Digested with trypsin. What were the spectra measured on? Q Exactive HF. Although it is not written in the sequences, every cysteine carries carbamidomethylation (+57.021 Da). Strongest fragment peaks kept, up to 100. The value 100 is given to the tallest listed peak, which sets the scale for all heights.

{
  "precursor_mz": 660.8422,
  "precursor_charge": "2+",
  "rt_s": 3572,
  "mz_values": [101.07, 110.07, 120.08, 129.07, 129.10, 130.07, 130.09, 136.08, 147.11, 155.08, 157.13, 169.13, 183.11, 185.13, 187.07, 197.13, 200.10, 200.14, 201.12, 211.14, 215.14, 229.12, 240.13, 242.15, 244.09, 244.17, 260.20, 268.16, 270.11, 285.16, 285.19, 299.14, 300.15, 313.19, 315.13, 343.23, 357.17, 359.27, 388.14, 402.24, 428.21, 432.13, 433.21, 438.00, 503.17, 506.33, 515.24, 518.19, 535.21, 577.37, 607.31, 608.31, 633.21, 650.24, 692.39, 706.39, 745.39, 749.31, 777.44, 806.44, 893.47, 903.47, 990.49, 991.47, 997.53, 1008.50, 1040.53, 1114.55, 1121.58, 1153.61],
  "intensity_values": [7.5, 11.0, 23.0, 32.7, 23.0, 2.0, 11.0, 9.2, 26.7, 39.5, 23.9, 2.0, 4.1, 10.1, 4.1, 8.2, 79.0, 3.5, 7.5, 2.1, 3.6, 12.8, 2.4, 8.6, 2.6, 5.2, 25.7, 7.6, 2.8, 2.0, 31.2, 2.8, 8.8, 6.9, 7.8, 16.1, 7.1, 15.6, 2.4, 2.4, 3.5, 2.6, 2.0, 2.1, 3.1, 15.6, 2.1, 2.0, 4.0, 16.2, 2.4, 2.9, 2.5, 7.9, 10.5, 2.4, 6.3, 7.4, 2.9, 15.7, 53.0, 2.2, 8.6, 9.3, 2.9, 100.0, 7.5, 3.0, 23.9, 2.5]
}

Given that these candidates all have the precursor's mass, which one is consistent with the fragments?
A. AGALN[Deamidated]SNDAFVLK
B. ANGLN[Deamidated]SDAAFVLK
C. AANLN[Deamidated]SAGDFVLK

It is A, AGALN[Deamidated]SNDAFVLK.

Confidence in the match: near certain
Peak assignments:
101.07  a2
120.08  imm. F
129.07  b2
129.10  y1-H2O
130.09  y1-NH3
147.11  y1
157.13  internal-AL-CO
185.13  internal-AL
187.07  internal-DA
200.10  b3
201.12  internal-LN[Deamidated]-CO
229.12  internal-LN[Deamidated]
242.15  internal-GAL
260.20  y2
285.19  a4
300.15  internal-ALN[Deamidated]
313.19  b4
357.17  internal-GALN[Deamidated]
359.27  y3
388.14  internal-SNDA
428.21  b5
432.13  internal-N[Deamidated]SND
433.21  internal-DAFV
506.33  y4
577.37  y5
692.39  y6
806.44  y7
893.47  y8
990.49  y9-H2O
991.47  y9-NH3
1008.50  y9
1121.58  y10